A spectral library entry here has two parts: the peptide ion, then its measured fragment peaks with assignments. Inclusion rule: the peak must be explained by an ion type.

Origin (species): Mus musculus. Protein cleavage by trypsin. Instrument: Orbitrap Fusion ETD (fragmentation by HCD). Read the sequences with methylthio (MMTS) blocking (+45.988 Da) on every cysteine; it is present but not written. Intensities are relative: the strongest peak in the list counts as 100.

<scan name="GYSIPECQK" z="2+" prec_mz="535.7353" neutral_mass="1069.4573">
<mzs>129.102 130.086 136.076 147.113 193.097 221.092 258.146 275.173 290.113 308.124 325.636 376.098 424.169 504.159 632.258 633.240 650.264 763.347 850.378</mzs>
<intensities>100.0 7.1 26.5 19.3 32.9 11.3 5.9 3.6 17.8 10.6 5.1 4.3 16.5 6.7 3.1 3.4 73.2 3.0 8.8</intensities>
<annotation>"y1-H2O" "y1-NH3" "immonium Y" "y1" "a2" "b2" "y2-NH3" "y2" "b3-H2O" "b3" "y5 2+" "int. PEC" "y3" "int. PECQ" "y5-H2O" "y5-NH3" "y5" "y6" "y7"</annotation>
</scan>
Confidence: confident